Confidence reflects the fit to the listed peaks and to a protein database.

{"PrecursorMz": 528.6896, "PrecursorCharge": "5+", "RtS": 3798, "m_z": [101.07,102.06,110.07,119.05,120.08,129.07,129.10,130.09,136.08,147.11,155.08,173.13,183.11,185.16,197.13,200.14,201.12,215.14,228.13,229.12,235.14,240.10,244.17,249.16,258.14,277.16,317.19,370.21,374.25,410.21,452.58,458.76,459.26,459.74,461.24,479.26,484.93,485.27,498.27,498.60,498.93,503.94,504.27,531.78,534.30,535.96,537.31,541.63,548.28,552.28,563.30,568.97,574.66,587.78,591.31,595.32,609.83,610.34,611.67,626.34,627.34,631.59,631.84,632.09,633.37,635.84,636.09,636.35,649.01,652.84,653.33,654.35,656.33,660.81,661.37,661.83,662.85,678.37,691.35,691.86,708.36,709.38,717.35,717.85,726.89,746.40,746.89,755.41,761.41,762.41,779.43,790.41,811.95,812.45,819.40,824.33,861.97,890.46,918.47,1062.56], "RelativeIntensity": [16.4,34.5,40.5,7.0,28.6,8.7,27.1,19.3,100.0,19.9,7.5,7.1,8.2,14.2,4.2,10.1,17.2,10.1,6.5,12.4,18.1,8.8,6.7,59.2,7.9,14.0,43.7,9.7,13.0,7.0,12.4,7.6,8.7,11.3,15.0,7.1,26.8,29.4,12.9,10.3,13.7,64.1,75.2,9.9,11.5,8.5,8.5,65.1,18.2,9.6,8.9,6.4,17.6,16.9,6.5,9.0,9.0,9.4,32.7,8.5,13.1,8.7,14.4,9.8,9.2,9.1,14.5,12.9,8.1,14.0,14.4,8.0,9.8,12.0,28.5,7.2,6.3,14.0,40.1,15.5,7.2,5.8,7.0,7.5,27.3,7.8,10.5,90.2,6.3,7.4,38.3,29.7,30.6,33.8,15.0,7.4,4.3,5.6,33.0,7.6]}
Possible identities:
1) VYREIEQVIGPHRPPELHDRAK - 0.99
Mods: none | Calculated mass: 2638.4092 Da | Matched intensity: 57% | From protein: Cytochrome P450 2B6 (CYP2B6, P20813) | Residues: 324-345 | Organism: Homo sapiens | Observed mass: 2638.412 Da | Stretches of unproven order: V1-E4, P14-E16, H18-D19, R20-A21
Matched peaks:
mz,ion
101.07,Imm-Q
102.06,Imm-E
110.07,Imm-H
129.10,y1-H2O
130.09,y1-NH3
136.08,Imm-Y
147.11,y1
155.08,internal GP
200.14,y2-H2O
201.12,y2-NH3
228.13,internal QV
235.14,a2
370.21,y6++
374.25,y3
452.58,y11+++
459.74,b7++
484.93,y12+++
485.27,y12+++ M+1
503.94,y13+++
504.27,y13+++ M+1
531.78,y9++
541.63,y14+++
548.28,b4
574.66,y15+++
609.83,y10++
610.34,y10++ M+1
626.34,y5
633.37,a5
661.37,b5
678.37,y11++
726.89,y12++
746.40,y13-H2O++
746.89,y13-NH3++
755.41,y13++
762.41,a6
790.41,b6
811.95,y14++
812.45,y14++ M+1
918.47,b7
1062.56,y9

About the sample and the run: The biological material was derived from Homo sapiens. Experimental condition: method: Q Exactive, LC-MS/MS. The digesting enzyme was trypsin. Dissociation method: HCD.